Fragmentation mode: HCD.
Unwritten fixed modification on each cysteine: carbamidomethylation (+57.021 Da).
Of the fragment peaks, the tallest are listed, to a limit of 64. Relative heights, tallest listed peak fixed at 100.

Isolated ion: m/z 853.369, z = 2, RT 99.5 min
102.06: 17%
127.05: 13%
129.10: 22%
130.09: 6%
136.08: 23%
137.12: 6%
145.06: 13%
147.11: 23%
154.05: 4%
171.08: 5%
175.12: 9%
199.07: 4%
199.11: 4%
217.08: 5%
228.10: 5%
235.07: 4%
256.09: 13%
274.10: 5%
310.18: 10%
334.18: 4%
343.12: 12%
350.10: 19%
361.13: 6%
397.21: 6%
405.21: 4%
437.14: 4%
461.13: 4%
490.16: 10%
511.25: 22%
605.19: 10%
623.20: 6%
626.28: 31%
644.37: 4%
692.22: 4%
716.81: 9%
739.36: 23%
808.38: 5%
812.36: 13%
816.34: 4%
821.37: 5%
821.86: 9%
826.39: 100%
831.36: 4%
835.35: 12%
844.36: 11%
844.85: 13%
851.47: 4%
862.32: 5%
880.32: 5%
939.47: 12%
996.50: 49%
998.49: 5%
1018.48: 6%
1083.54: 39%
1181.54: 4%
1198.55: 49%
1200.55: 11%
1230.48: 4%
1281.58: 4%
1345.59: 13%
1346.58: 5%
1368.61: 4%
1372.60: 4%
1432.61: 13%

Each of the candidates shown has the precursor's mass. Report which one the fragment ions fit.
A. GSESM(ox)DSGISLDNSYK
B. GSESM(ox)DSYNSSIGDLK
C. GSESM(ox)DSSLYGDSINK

Choice A, GSESM(ox)DSGISLDNSYK.

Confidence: very high, 99%
Fragment annotation:
102.06  imm E
127.05  b2-H2O
129.10  y1-H2O
130.09  y1-NH3
136.08  imm Y
145.06  b2
147.11  y1
199.07  internal-SE-H2O
217.08  internal-SE
235.07  internal-SM(ox)
256.09  b3-H2O
274.10  b3
310.18  y2
343.12  b4-H2O
350.10  internal-SM(ox)D
361.13  b4
397.21  y3
490.16  b5-H2O
511.25  y4
605.19  b6-H2O
623.20  b6
626.28  y5
692.22  b7-H2O
716.81  y13++
739.36  y6
808.38  y7-H2O
816.34  y15-NH3++
821.37  parent-CH4SO++
821.86  parent-CH4SO++ iso1
826.39  y7
844.36  parent-H2O++
844.85  parent-NH3++
862.32  b9-H2O
880.32  b9
939.47  y8
996.50  y9
1083.54  y10
1181.54  y11-NH3
1198.55  y11
1345.59  y12
1432.61  y13